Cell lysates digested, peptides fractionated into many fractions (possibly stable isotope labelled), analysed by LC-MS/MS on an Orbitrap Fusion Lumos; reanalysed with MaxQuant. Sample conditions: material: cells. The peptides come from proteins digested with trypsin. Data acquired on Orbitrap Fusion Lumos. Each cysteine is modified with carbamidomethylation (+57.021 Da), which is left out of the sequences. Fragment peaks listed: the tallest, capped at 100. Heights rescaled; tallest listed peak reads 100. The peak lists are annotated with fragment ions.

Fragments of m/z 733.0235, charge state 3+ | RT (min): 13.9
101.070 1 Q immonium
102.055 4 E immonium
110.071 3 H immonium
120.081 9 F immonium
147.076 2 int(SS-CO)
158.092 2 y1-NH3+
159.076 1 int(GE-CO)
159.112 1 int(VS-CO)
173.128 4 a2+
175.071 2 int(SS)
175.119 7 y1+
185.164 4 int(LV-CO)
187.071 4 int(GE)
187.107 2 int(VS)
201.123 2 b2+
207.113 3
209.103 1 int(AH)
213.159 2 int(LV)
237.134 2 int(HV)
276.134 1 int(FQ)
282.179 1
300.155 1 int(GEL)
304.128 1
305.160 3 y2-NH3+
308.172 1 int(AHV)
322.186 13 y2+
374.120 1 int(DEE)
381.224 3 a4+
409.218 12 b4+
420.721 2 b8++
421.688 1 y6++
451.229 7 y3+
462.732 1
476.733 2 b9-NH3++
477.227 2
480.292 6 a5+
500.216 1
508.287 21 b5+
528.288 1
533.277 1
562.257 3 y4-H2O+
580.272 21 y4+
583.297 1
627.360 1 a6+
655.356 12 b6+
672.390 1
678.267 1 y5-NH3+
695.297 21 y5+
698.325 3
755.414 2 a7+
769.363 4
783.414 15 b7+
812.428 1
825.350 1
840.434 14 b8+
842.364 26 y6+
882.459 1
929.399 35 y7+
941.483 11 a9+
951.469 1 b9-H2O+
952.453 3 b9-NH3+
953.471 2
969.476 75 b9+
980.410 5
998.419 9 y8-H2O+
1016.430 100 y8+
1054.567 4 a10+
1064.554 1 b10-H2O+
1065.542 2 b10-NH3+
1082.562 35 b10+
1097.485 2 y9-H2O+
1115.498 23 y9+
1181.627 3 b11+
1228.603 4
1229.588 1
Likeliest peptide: SLAHVFQGELVSSFDEEFR [99%]
Elemental formula: C99H145N25O32
Precursor mass error: -0.0 ppm
Share of listed intensity explained: 94%
Cleavages seen: 16 of 18
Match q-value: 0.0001
Neutral mass: 2196.049 Da